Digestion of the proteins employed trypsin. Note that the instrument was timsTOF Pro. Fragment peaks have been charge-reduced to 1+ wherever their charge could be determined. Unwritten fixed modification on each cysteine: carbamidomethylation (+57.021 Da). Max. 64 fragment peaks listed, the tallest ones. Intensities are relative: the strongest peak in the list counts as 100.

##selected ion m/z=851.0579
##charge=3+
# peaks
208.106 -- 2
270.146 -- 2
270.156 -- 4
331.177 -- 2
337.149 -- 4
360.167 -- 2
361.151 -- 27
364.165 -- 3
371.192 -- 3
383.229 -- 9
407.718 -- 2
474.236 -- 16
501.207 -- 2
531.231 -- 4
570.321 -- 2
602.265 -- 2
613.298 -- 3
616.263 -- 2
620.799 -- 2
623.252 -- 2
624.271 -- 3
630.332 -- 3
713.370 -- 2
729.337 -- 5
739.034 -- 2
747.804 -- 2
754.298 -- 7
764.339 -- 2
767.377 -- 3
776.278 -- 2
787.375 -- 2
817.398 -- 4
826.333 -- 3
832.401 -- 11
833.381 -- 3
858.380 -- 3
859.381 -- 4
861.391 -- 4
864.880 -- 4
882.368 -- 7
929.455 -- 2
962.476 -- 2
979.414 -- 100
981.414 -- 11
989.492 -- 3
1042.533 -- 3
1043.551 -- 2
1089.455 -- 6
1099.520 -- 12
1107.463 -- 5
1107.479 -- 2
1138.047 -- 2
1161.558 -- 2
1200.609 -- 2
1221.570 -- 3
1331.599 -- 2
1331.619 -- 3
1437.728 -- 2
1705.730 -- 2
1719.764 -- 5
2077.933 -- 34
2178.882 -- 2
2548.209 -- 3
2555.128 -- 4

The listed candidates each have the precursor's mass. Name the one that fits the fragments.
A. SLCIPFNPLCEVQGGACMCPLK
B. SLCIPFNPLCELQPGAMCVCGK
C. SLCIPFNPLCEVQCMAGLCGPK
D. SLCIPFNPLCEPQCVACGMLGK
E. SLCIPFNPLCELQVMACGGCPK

Candidate B.

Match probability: 99%
Ions assigned: y9+ (979.414) | y18+ (2077.933) | b3+ (361.151) | b4+ (474.236) | b7+ (832.401) | y8+ (882.368) | y6+ (754.298) | y15+ (1719.764) | PFNPLC internal (729.337) | b9+ (1042.533) | y3+ (364.165) | b11+ (1331.619) | PLCEL internal (613.298) | ELQ internal (371.192) | y5+ (623.252) | y12-H2O+ (1331.599) | b8+ (929.455) | y11-NH3++ (602.265) | y10+ (1107.479)